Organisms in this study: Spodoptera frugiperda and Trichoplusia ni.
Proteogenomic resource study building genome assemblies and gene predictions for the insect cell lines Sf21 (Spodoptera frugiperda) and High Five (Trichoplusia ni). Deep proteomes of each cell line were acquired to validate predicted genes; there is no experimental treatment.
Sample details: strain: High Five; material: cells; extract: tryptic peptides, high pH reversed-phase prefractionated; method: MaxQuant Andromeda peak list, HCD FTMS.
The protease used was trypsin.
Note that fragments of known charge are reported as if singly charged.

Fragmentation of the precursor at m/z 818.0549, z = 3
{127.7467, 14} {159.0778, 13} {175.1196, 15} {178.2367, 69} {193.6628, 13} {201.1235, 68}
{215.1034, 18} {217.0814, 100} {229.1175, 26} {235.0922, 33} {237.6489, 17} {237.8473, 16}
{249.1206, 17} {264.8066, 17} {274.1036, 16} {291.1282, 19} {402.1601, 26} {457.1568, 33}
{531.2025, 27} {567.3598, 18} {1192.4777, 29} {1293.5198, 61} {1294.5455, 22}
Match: SADQEPEDDPLLVVHPNYVVDT, about even, 60% or anything else, about even, 40%
Measured neutral mass: 2451.143 Da
Peak identities:
mz,ion
217.0814,y(2)-H2O
457.1568,int(PEDD)
235.0922,y(2)
531.2025,b(5)
402.1601,b(4)
274.1036,b(3)
159.0778,b(2)